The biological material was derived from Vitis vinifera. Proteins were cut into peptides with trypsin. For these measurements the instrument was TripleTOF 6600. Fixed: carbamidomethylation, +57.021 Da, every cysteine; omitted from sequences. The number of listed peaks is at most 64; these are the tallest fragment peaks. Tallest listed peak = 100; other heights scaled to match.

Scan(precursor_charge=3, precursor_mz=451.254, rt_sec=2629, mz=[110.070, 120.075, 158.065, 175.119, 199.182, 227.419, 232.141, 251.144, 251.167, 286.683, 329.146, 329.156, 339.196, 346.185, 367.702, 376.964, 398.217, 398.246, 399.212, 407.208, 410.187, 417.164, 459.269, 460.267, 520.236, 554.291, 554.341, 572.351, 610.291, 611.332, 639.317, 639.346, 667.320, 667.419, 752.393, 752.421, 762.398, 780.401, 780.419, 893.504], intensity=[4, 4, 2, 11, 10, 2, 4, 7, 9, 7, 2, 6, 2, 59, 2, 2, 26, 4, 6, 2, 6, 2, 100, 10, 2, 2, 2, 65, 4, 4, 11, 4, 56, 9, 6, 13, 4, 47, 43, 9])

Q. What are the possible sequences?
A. LHFPDGILINGR
How sure: secure

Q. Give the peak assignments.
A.
ion	m/z
y1	175.12
y2	232.14
y3	346.19
y4	459.27
y5	572.35
y5++	286.68
b2	251.14
b3	398.22
b5	610.29
b6	667.32
b7	780.40
b8	893.50
y3-NH3	329.16
y11-NH3++	611.33
b7-H2O	762.40
a6	639.32
a7	752.42
int. LING	398.25
immonium H	110.07
y4 M+1	460.27

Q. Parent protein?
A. L-ascorbate oxidase-like (VitviT2T_026951, A0ABY9DNC4), residues 185 to 196 (other genes whose proteins hold it: 2).

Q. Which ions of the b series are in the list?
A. b2, b3, b5, b6, b7 and b8.

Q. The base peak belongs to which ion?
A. m/z 459.269 is y4: the last 4 residues (INGR), charge 1+.